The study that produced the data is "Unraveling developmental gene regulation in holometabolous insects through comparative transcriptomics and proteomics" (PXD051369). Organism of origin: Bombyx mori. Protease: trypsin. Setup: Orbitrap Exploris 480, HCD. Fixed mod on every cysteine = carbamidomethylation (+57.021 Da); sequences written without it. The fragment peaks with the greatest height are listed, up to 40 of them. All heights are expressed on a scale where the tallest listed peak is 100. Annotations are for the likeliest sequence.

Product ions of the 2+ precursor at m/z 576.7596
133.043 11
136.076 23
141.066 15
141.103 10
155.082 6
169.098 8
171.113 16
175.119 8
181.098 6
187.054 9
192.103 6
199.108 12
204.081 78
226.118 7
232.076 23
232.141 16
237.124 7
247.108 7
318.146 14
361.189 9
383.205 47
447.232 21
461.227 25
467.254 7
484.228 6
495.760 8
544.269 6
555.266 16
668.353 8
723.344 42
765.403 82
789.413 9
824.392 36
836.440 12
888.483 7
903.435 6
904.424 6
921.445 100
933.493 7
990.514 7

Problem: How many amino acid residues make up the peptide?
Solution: A total of 10 residues.

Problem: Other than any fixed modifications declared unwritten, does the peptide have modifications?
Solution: No, nothing to report.

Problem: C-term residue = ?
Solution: R, arginine.

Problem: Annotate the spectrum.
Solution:
mz,ion
175.119,y1
447.232,y4
723.344,y6
824.392,y7
921.445,y8
461.227,y8(2+)
232.076,b2
903.435,y8-18
904.424,y8-17
133.043,a1
204.081,a2
141.103,int(AP-28)
169.098,int(AP)
171.113,int(PT-28)
181.098,int(PT-18)
199.108,int(PT)

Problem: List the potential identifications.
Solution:
1. CAPTFESANR	high
Likely co-fragmented peptide: YGPAPLAHDGR/2 at m/z 577.29, with y2 232.141, b3 318.146, y4 484.228, y5 555.266, y6 668.353, y7 765.403, y8 836.440, y9 933.493, y10 990.514